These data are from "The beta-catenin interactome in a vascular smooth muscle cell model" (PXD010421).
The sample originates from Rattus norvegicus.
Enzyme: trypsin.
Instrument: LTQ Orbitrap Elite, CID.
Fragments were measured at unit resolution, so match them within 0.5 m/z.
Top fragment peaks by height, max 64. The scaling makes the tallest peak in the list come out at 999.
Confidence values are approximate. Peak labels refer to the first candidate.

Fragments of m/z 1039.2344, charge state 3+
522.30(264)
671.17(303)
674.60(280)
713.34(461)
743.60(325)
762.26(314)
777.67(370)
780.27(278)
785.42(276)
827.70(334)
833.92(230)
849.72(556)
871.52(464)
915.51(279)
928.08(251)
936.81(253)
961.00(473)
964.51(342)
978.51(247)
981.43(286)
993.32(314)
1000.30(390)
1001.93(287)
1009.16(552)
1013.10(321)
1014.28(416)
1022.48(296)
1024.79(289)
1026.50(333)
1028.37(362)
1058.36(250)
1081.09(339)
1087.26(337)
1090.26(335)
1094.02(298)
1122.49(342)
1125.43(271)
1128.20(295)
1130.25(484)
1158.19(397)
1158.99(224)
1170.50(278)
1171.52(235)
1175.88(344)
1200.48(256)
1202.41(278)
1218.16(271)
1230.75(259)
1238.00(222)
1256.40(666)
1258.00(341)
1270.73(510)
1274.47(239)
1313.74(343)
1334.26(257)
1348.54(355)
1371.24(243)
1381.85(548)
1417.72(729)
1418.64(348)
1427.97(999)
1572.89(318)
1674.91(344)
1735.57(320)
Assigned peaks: 713.34 = y6, 1000.30 = y9 +SSL, 849.72 = y16(2+), 1081.09 = y20(2+), 1202.41 = y22(2+) +EL, 1417.72 = b13, 1001.93 = b19(2+), 1058.36 = b20(2+) +I, 1418.64 = b13 13C
Likeliest peptide: LVAAPLFELYDNAPGYGPIISSLPQLLSR via the M+1 peak
Est. probability: 45%
Also possible: LVAAPLFELYDN[+0.9840]APGYGPIISSLPQLLSR (5%); other (50%)
Measured neutral mass: 3114.681 Da (M+1 peak)